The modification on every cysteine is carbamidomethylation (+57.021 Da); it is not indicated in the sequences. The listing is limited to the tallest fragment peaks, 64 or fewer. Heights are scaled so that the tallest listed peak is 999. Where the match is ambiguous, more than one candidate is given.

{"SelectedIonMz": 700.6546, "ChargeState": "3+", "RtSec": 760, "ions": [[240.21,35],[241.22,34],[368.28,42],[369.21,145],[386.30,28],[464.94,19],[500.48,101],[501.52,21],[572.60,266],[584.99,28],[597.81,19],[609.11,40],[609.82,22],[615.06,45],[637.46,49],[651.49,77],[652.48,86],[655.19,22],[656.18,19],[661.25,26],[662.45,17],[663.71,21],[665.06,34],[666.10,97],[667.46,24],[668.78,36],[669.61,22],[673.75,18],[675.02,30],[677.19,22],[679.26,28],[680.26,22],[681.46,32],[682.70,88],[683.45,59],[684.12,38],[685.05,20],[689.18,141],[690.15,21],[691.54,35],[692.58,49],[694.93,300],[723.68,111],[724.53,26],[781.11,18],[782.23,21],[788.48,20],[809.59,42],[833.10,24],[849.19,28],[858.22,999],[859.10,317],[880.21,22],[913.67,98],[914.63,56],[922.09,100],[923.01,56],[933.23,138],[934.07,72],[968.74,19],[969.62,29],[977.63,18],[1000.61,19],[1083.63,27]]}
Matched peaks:
m/z 500.48: y9(2+)
m/z 666.10: y12(2+) +TTE
m/z 723.68: y13(2+) +D
m/z 809.59: y15(2+) +GD
m/z 858.22: y16(2+) +P
m/z 572.60: y16(3+)
m/z 922.09: y17(2+) +Q
m/z 386.30: b3 +QEQ
m/z 655.19: b6 +PGD
m/z 369.21: b3-17
m/z 694.93: prec-18(3+)
Best candidate: QEQPGDDTTEAPQREAEAK (almost certain, 99%)
Formula: C84H134N26O37
Calculated monoisotopic mass: 2098.9403 Da
Precursor mass error: +0.8 ppm
Matched intensity: 49%
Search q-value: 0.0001
Observed mass: 2098.942 Da
Order not fixed by the main ion series: Q1-E2, G5-D6, T8-E10, A11-K19

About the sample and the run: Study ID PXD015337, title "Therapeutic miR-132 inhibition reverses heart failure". In terms of species, the sample is from Rattus norvegicus. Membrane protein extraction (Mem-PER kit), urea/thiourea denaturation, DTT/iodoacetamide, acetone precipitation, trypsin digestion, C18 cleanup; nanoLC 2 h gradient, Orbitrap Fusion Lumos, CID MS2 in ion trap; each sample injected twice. The sample: material: neonatal rat cardiomyocytes, membrane protein fraction. Proteins were proteolysed with trypsin. Data were collected on Orbitrap Fusion Lumos. MS2 resolution: low (0.5 m/z tolerance).